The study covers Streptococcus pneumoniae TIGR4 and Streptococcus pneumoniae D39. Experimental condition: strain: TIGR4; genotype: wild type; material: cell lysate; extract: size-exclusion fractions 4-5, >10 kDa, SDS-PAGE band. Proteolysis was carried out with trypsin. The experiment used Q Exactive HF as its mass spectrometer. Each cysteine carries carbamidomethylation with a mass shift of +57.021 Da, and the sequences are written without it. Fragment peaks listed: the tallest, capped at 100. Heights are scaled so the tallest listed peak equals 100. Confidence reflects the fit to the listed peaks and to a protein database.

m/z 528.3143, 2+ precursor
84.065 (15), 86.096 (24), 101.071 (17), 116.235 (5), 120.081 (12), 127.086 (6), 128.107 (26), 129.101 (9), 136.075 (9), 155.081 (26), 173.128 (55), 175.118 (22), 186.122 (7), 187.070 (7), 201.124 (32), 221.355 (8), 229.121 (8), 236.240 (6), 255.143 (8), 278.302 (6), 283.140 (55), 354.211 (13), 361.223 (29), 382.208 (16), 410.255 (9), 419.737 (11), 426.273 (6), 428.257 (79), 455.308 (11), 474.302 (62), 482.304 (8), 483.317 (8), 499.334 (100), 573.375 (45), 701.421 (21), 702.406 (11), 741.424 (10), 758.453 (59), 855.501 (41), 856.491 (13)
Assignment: VTPGQVISVR
Certainty: 99%
Formula: C46H82N14O14
Mass error: +0.5 ppm
Share of listed intensity explained: 67%
Cleavages seen: 7 of 9
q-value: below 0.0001
From protein: Small ribosomal subunit protein uS4 (rpsD, Q04MZ3)
Precursor neutral mass: 1054.614 Da
Order taken from the database: V1-T2, S8-V9
Peaks accounted for: 86.096: Imm-L/I, 101.071: Imm-Q, 127.086: internal PG-CO, 155.081: internal PG, 173.128: a2, 175.118: y1, 201.124: b2, 283.140: internal PGQ, 361.223: y3, 382.208: internal PGQV, 419.737: y8-NH3 2+, 428.257: y8 2+, 474.302: y4, 573.375: y5, 701.421: y6, 741.424: y7-NH3, 758.453: y7, 855.501: y8